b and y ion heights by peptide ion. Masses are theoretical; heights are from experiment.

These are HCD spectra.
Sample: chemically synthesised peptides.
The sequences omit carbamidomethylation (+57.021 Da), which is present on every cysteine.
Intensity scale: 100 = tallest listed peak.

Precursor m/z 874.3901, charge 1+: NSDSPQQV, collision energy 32
* Mz 202.082 Int 12 b2
* Mz 246.145 Int 20 y2
* Mz 317.109 Int 4 b3
* Mz 374.203 Int 5 y3
* Mz 404.141 Int 21 b4
* Mz 471.256 Int 100 y4
* Mz 501.194 Int 4 b5
* Mz 558.288 Int 11 y5
* Mz 629.253 Int 14 b6
* Mz 757.311 Int 7 b7

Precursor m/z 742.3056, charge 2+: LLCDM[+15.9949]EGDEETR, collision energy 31
* Mz 175.119 Int 12 y1
* Mz 227.175 Int 36 b2
* Mz 276.167 Int 35 y2
* Mz 387.206 Int 19 b3
* Mz 405.209 Int 21 y3
* Mz 491.693 Int 6 y8^2
* Mz 502.233 Int 6 b4
* Mz 534.252 Int 44 y4
* Mz 549.206 Int 2 y9^2
* Mz 629.222 Int 78 y10^2
* Mz 649.279 Int 19 y5
* Mz 685.764 Int 21 y11^2
* Mz 706.300 Int 100 y6
* Mz 835.343 Int 68 y7
* Mz 982.378 Int 47 y8
* Mz 1079.402 Int 6 b9
* Mz 1097.405 Int 73 y9
* Mz 1257.436 Int 81 y10
* Mz 1370.520 Int 6 y11

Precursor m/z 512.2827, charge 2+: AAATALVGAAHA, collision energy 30
* Mz 143.081 Int 57 b2
* Mz 214.119 Int 35 b3
* Mz 227.114 Int 45 y2
* Mz 298.151 Int 21 y3
* Mz 315.166 Int 32 b4
* Mz 369.188 Int 15 y4
* Mz 386.203 Int 21 b5
* Mz 426.210 Int 100 y5
* Mz 467.759 Int 9 b11^2
* Mz 499.287 Int 14 b6
* Mz 525.278 Int 84 y6
* Mz 598.356 Int 3 b7
* Mz 638.362 Int 99 y7
* Mz 655.377 Int 2 b8
* Mz 709.399 Int 85 y8
* Mz 810.447 Int 41 y9
* Mz 881.484 Int 26 y10
* Mz 952.521 Int 5 y11

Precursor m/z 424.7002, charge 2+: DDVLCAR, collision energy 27
* Mz 175.119 Int 5 y1
* Mz 231.061 Int 29 b2
* Mz 246.156 Int 6 y2
* Mz 260.139 Int 3 y4^2
* Mz 309.673 Int 3 y5^2
* Mz 330.130 Int 14 b3
* Mz 406.187 Int 53 y3
* Mz 519.271 Int 100 y4
* Mz 618.339 Int 33 y5
* Mz 733.366 Int 2 y6

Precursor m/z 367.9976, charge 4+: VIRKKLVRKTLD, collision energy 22
* Mz 134.045 Int 16 y1
* Mz 419.610 Int 21 y10^3
* Mz 422.766 Int 5 y7^2
* Mz 445.982 Int 53 b11^3
* Mz 457.305 Int 100 y11^3

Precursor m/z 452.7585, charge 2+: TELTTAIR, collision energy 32
* Mz 175.119 Int 9 y1
* Mz 231.098 Int 56 b2
* Mz 288.203 Int 4 y2
* Mz 344.182 Int 3 b3
* Mz 359.240 Int 9 y3
* Mz 460.288 Int 25 y4
* Mz 561.336 Int 69 y5
* Mz 674.420 Int 100 y6
* Mz 803.462 Int 9 y7

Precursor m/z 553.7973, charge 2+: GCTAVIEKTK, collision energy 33
* Mz 147.113 Int 43 y1
* Mz 218.059 Int 59 b2
* Mz 248.160 Int 13 y2
* Mz 319.107 Int 24 b3
* Mz 376.255 Int 29 y3
* Mz 390.144 Int 12 b4
* Mz 445.271 Int 13 y8^2
* Mz 489.213 Int 12 b5
* Mz 505.298 Int 36 y4
* Mz 525.287 Int 20 y9^2
* Mz 618.382 Int 80 y5
* Mz 717.451 Int 86 y6
* Mz 788.488 Int 85 y7
* Mz 889.535 Int 100 y8
* Mz 960.482 Int 7 b9

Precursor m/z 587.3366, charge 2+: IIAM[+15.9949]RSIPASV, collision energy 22
* Mz 118.086 Int 2 y1
* Mz 205.118 Int 20 y2
* Mz 227.175 Int 16 b2
* Mz 298.213 Int 1 b3
* Mz 373.208 Int 100 y4
* Mz 401.236 Int 3 b7^2
* Mz 449.763 Int 7 b8^2
* Mz 474.253 Int 6 y9^2
* Mz 485.281 Int 14 b9^2
* Mz 486.292 Int 2 y5
* Mz 528.797 Int 19 b10^2
* Mz 530.795 Int 2 y10^2
* Mz 688.381 Int 3 b6
* Mz 801.465 Int 95 b7
* Mz 876.461 Int 2 y8
* Mz 947.498 Int 27 y9
* Mz 969.555 Int 16 b9
* Mz 1056.587 Int 3 b10
* Mz 1060.582 Int 2 y10

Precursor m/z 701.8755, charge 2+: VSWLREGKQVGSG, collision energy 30
* Mz 163.071 Int 34 y2
* Mz 187.108 Int 27 b2
* Mz 220.093 Int 32 y3
* Mz 319.161 Int 28 y4
* Mz 373.187 Int 18 b3
* Mz 447.220 Int 13 y5
* Mz 486.271 Int 11 b4
* Mz 542.799 Int 99 b9^2
* Mz 592.333 Int 92 b10^2
* Mz 608.825 Int 46 y11^2
* Mz 620.844 Int 39 b11^2
* Mz 632.336 Int 18 y7
* Mz 642.372 Int 30 b5
* Mz 652.341 Int 58 y12^2
* Mz 664.359 Int 20 b12^2
* Mz 771.415 Int 24 b6
* Mz 828.436 Int 20 b7
* Mz 917.480 Int 23 y9
* Mz 956.531 Int 100 b8
* Mz 1030.564 Int 18 y10
* Mz 1084.590 Int 59 b9
* Mz 1216.643 Int 23 y11
* Mz 1303.675 Int 11 y12

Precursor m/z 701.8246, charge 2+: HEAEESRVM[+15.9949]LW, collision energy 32
* Mz 205.097 Int 8 y1
* Mz 267.109 Int 100 b2
* Mz 318.181 Int 5 y2
* Mz 338.146 Int 11 b3
* Mz 420.186 Int 3 b7^2
* Mz 467.188 Int 8 b4
* Mz 469.720 Int 3 b8^2
* Mz 543.238 Int 23 b9^2
* Mz 596.231 Int 7 b5
* Mz 599.780 Int 15 b10^2
* Mz 683.263 Int 2 b6
* Mz 720.386 Int 2 y5
* Mz 807.418 Int 11 y6
* Mz 839.364 Int 4 b7
* Mz 936.461 Int 10 y7
* Mz 938.433 Int 3 b8
* Mz 1065.503 Int 12 y8
* Mz 1085.468 Int 2 b9
* Mz 1136.541 Int 54 y9
* Mz 1265.583 Int 24 y10

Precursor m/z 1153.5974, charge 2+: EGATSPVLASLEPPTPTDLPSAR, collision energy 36
* Mz 175.119 Int 4 y1
* Mz 258.108 Int 1 b3
* Mz 430.241 Int 14 y4
* Mz 446.188 Int 2 b5
* Mz 543.325 Int 54 y5
* Mz 576.306 Int 5 y11^2
* Mz 642.309 Int 1 b7
* Mz 658.352 Int 1 y6
* Mz 755.393 Int 1 b8
* Mz 856.452 Int 11 y8
* Mz 913.463 Int 1 b10
* Mz 957.500 Int 1 y9
* Mz 1054.553 Int 8 y10
* Mz 1151.605 Int 100 y11
* Mz 1280.648 Int 11 y12
* Mz 1393.732 Int 6 y13
* Mz 1480.764 Int 14 y14
* Mz 1551.801 Int 11 y15
* Mz 1664.885 Int 6 y16
* Mz 1861.007 Int 5 y18